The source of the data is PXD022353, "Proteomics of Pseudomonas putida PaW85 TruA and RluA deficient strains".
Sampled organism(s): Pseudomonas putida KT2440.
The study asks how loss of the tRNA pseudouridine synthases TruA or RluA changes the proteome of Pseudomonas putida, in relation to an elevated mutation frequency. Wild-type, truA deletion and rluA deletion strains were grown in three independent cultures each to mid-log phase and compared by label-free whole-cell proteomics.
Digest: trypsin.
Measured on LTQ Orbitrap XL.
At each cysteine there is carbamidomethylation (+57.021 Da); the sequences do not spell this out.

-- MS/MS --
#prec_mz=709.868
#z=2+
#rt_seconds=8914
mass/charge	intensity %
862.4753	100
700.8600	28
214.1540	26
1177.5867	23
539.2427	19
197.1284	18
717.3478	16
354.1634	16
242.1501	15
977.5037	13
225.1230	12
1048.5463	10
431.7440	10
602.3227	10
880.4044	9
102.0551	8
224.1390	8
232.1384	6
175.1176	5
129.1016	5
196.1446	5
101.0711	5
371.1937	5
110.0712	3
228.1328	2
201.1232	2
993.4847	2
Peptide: QLEADPSGYLLGR [firm, 99%]
Modified residues: none
Monoisotopic mass: 1417.7201 Da
Explained intensity: 81%
Backbone bonds with an ion: 6 of 12
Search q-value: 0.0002
Source protein: Mce/MlaD domain-containing protein (PP_0140, Q88RI9)
Protein positions: 292-304
Measured neutral mass: 1417.721 Da
Order not fixed by the main ion series: Q1-L2, P6-L11
Fragment matches:
| m/z | ion |
|---|---|
| 175.1176 | y1 |
| 232.1384 | y2 |
| 862.4753 | y8 |
| 431.7440 | y8^2+ |
| 977.5037 | y9 |
| 1048.5463 | y10 |
| 1177.5867 | y11 |
| 242.1501 | b2 |
| 371.1937 | b3 |
| 224.1390 | b2-18 |
| 225.1230 | b2-17 |
| 354.1634 | b3-17 |
| 539.2427 | b5-18 |
| 101.0711 | a1 |
| 214.1540 | a2 |
| 700.8600 | precursor-18^2+ |
| 102.0551 | imm E |